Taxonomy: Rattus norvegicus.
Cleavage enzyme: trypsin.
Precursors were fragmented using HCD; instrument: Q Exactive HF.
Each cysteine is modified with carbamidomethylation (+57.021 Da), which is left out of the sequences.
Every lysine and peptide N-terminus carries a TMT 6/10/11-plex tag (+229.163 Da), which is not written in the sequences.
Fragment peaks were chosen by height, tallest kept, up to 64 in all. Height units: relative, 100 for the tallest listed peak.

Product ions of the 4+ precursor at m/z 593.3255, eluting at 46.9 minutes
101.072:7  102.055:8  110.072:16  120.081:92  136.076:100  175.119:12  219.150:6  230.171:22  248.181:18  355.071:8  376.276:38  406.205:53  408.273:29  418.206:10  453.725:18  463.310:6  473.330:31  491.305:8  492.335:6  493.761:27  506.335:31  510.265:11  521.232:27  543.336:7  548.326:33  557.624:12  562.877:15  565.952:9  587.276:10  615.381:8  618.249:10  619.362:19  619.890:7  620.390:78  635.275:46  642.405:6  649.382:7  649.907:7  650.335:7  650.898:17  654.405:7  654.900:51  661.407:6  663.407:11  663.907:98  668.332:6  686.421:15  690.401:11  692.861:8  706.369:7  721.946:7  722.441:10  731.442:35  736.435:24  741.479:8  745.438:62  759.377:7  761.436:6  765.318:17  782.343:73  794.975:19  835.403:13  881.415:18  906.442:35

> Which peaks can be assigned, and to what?
175.119 = y1+ +R, 406.205 = y4+ +GSS, 521.232 = y5+ +D, 635.275 = y6+ +N, 782.343 = y7+ +F, 881.415 = y8+ +V, 408.273 = b3++ +DLK, 506.335 = b5++ +PV, 562.877 = b6++ +L, 620.390 = b7++ +D, 663.907 = b8++ +S, 745.438 = b9++ +Y, 794.975 = b10++ +V, 618.249 = y6-NH3+, 765.318 = y7-NH3+, 654.900 = b8-H2O++, 736.435 = b9-H2O++, 120.081 = immonium F, 136.076 = immonium Y, 230.171 = intact tag

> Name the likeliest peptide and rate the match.
DLKPVLDSYVFNDGSSR
Estimated probability: 0.99
Runners-up: nothing close

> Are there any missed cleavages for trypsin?
No missed cleavages.